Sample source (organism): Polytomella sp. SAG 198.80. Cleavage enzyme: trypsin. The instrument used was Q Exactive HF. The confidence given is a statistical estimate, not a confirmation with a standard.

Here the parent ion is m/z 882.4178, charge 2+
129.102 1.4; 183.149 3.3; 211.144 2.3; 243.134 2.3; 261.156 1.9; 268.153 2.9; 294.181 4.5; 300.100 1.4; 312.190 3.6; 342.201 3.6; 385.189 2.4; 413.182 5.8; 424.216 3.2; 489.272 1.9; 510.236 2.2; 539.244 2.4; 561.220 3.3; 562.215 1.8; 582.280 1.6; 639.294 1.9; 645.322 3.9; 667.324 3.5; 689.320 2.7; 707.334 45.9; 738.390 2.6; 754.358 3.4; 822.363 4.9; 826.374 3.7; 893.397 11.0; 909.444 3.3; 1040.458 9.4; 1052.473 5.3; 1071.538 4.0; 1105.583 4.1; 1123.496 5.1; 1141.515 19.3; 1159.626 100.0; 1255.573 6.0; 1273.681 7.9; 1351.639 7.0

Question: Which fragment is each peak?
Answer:
129.102,y1-H2O
183.149,internal LP-CO
211.144,internal LP
261.156,y2
294.181,internal PLT-H2O
300.100,b3
312.190,internal PLT
385.189,a4
413.182,b4
424.216,y3
510.236,b5
539.244,y4
645.322,internal PLTFAD
667.324,y12-H2O++
689.320,y6-H2O
707.334,y6
822.363,y7
893.397,y8
1040.458,y9
1123.496,y10-H2O
1141.515,y10
1351.639,y12

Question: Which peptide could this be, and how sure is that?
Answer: [Gln->pyro-Glu]-QGMLPLTFADPADYNK
Estimated confidence: 99%